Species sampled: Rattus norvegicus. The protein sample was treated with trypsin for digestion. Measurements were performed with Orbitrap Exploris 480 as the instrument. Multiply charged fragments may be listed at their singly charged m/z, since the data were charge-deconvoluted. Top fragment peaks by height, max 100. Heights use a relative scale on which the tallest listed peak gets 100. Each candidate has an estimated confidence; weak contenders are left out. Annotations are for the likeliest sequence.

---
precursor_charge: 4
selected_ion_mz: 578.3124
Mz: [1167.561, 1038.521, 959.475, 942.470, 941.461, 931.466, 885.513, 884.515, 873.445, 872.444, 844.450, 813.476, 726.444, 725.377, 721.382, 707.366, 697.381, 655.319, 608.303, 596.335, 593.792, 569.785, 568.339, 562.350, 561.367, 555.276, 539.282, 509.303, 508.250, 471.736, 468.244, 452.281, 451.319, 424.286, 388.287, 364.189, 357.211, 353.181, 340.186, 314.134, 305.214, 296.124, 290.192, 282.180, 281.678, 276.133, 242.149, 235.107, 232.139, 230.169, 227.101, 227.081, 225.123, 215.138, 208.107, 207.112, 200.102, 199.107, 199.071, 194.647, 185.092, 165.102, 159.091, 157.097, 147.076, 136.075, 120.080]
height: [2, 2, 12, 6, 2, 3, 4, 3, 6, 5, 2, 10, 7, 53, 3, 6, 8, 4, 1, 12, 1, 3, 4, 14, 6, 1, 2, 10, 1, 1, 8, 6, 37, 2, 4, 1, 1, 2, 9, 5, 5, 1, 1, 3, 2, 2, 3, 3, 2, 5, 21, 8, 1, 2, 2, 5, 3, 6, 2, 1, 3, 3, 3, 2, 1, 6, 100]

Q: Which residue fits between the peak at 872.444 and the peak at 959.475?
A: The distance between the peaks is 87.031, which fits the residue mass of serine (S), 87.032.

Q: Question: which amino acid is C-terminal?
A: The residue is lysine (K).

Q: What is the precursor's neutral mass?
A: It comes to 2309.220 Da, via (m/z − 1.00728) × 4.

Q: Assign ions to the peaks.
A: {"120.080": "imm F", "157.097": "internal-SP-28", "185.092": "internal-SP", "199.107": "internal-PE-28", "200.102": "internal-QA", "207.112": "internal-FS-28", "227.101": "internal-PE", "235.107": "internal-FS", "242.149": "internal-LQ", "276.133": "internal-FQ", "281.678": "y2-17^2", "290.192": "y2^2", "296.124": "internal-SPE-18", "305.214": "whole tag", "314.134": "internal-SPE", "340.186": "internal-PEL", "424.286": "a1", "451.319": "y1", "452.281": "b1", "468.244": "internal-PELQ", "509.303": "b2", "539.282": "internal-PELQA", "561.367": "y2-18", "562.350": "y2-17", "568.339": "a3", "596.335": "b3", "697.381": "a4", "707.366": "b4-18", "725.377": "b4", "726.444": "y3", "813.476": "y4", "844.450": "a5", "872.444": "b5", "884.515": "y5", "885.513": "y5 iso1", "941.461": "b6-18", "959.475": "b6", "1038.521": "b7-18", "1167.561": "b8-18"}

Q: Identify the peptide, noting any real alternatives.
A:
  (tmtpro)-FGSEFSPELQASFQK(tmtpro): near certain

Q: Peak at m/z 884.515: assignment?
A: m/z 884.515 represents y5, namely the last 5 residues (ASFQK), charge 1+.

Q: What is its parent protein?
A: Hemoglobin fetal subunit beta (P02081, Bos taurus), residues 117 to 131.